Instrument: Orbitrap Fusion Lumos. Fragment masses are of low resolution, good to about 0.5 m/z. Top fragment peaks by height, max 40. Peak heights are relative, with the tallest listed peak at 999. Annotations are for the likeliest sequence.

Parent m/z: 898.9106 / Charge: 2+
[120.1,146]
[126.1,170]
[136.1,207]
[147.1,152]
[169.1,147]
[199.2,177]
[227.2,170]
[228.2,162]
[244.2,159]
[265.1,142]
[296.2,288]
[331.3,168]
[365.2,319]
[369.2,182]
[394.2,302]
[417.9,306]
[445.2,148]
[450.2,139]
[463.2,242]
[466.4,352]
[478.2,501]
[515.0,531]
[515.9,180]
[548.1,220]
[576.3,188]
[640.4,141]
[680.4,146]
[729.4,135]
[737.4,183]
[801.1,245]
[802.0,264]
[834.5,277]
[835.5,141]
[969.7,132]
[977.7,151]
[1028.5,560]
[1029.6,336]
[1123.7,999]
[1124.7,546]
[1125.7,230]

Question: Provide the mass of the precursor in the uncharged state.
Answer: The neutral mass is 1795.807 Da, from (m/z − 1.00728) × 2.

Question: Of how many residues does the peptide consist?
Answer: Number of residues: 16.

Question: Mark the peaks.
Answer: 147.1: y1, 265.1: b2, 296.2: b3-H3PO4, 331.3: y3, 394.2: b3, 463.2: b4-H3PO4, 576.3: b5-H3PO4, 969.7: y9, 1123.7: y11, 1124.7: y11 iso1

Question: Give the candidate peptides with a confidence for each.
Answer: S[Phospho]PES[Phospho]LPGPALEDIAIK
Confidence: 99%
Also possible: nothing close

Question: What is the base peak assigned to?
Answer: The peak at m/z 1123.7 is the ion y11, which here means the last 11 residues (PGPALEDIAIK), charge 1+.